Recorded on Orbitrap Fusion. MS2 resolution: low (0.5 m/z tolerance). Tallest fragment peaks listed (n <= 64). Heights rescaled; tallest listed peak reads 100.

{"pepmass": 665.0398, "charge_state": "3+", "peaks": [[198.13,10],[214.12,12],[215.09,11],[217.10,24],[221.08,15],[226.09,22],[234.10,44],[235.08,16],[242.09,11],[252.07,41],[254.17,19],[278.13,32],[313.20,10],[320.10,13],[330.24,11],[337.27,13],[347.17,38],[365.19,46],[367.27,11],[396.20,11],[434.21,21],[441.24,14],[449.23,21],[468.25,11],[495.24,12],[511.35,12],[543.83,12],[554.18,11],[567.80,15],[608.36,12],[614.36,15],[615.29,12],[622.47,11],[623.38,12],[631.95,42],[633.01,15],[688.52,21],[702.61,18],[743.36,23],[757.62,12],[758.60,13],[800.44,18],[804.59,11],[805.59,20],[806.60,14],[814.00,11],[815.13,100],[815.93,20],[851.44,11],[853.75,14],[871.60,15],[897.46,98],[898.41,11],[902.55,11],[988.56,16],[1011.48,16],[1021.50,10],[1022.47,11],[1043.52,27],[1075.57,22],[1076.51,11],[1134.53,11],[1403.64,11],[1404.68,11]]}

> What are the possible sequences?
{"DK(+8)LPQSQLSHQDLQLVK(+8)": "confident"}

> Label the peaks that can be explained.
254.17  y(2)
367.27  y(3)
608.36  y(5)
851.44  y(7)
988.56  y(8)
1075.57  y(9)
1403.64  y(12)
702.61  y(12)²⁺
815.13  y(14)²⁺
543.83  y(14)³⁺
871.60  y(15)²⁺
252.07  b(2)
365.19  b(3)
814.00  b(14)²⁺
234.10  b(2)-H2O
347.17  b(3)-H2O
337.27  a(3)
495.24  y(4) or y(8)²⁺
1076.51  y(9) iso1
1404.68  y(12) iso1